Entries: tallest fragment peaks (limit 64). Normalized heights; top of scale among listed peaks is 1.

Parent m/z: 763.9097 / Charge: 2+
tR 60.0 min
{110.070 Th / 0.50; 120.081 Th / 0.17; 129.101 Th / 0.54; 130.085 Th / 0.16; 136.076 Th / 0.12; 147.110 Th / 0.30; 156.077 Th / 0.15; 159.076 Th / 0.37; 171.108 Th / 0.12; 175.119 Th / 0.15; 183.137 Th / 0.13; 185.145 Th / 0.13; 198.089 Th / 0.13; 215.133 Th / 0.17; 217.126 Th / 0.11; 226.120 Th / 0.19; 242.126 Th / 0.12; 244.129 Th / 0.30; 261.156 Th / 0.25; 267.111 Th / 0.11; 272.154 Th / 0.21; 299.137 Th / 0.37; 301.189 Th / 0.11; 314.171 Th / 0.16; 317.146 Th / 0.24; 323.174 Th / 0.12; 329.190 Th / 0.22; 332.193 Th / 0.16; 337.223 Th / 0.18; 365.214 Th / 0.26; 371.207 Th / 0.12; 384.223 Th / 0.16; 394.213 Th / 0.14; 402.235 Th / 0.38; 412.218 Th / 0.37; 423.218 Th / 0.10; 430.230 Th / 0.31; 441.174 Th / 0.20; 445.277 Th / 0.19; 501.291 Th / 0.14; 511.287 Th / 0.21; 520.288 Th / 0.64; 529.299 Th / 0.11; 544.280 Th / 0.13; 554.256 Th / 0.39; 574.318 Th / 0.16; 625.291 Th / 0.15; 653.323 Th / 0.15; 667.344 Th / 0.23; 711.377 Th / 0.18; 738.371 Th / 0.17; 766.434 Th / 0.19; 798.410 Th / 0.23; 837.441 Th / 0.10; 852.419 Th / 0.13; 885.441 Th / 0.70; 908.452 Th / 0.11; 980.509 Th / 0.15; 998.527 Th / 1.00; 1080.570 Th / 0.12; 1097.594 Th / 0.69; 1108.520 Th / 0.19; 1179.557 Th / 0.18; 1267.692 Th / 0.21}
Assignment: TGTGLVLSSHELANK
Conf.: 99%
Alternatives: none found
Modifications: none; Formula: C65H111N19O23; Mass error: -3.4 ppm; Cleavages seen: 13 of 14; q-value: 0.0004
Annotated peaks: 110.07: immonium H | 129.10: y1-H2O+ | 130.09: y1-NH3+ | 147.11: y1+ | 159.08: b2+ | 244.13: y2-NH3+ | 261.16: y2+ | 267.11: internal HE | 299.14: b4-H2O+ | 314.17: internal ELA | 317.15: b4+ | 332.19: y3+ | 402.24: a5+ | 412.22: b5-H2O+ | 430.23: b5+ | 441.17: internal SSHE | 445.28: y4+ | 511.29: b6-H2O+ | 529.30: b6+ | 574.32: y5+ | 711.38: y6+ | 798.41: y7+ | 885.44: y8+ | 980.51: y9-H2O+ | 998.53: y9+ | 1080.57: y10-NH3+ | 1097.59: y10+ | 1267.69: y12+

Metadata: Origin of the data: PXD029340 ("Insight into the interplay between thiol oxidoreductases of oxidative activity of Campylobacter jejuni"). Source species: Campylobacter jejuni subsp. jejuni 81116. Experimental condition: strain: 81116; genome: CP000814; material: cells; extract: periplasmic proteins (osmotic shock, TCA precipitation); medium: BHI with 5% fetal bovine serum; time: 16-18 h; setting: microaerobic, 37 °C. Digest: trypsin. Run on Q Exactive.